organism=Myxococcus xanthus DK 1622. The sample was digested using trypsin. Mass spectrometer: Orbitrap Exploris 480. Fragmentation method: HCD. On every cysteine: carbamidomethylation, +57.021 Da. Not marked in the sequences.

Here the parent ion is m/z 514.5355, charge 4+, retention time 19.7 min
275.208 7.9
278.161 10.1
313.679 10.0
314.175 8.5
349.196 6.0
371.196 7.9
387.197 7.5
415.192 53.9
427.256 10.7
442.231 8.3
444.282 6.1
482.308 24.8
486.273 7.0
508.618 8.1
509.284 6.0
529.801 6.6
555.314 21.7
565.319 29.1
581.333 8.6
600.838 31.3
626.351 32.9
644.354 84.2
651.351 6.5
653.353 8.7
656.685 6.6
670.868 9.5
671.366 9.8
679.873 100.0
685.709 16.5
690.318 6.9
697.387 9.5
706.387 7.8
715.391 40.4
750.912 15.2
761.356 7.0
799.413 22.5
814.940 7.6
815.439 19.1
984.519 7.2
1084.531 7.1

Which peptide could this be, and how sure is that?
LALEQAAASAAQQREELKK
Posterior probability: 99%
Not ruled out: none

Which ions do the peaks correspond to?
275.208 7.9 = y2
278.161 10.1 = ?
313.679 10.0 = ?
314.175 8.5 = ?
349.196 6.0 = ?
371.196 7.9 = internal LEQ
387.197 7.5 = ?
415.192 53.9 = internal REE
427.256 10.7 = b4
442.231 8.3 = internal ALEQ
444.282 6.1 = ?
482.308 24.8 = ?
486.273 7.0 = ?
508.618 8.1 = ?
509.284 6.0 = ?
529.801 6.6 = y8++
555.314 21.7 = b5
565.319 29.1 = y9++
581.333 8.6 = ?
600.838 31.3 = y10++
626.351 32.9 = b6
644.354 84.2 = y11++
651.351 6.5 = ?
653.353 8.7 = ?
656.685 6.6 = ?
670.868 9.5 = y12-H2O++
671.366 9.8 = y12-NH3++
679.873 100.0 = y12++
685.709 16.5 = prec+++
690.318 6.9 = ?
697.387 9.5 = b7
706.387 7.8 = y13-H2O++
715.391 40.4 = y13++
750.912 15.2 = y14++
761.356 7.0 = ?
799.413 22.5 = ?
814.940 7.6 = y15++
815.439 19.1 = ?
984.519 7.2 = ?
1084.531 7.1 = ?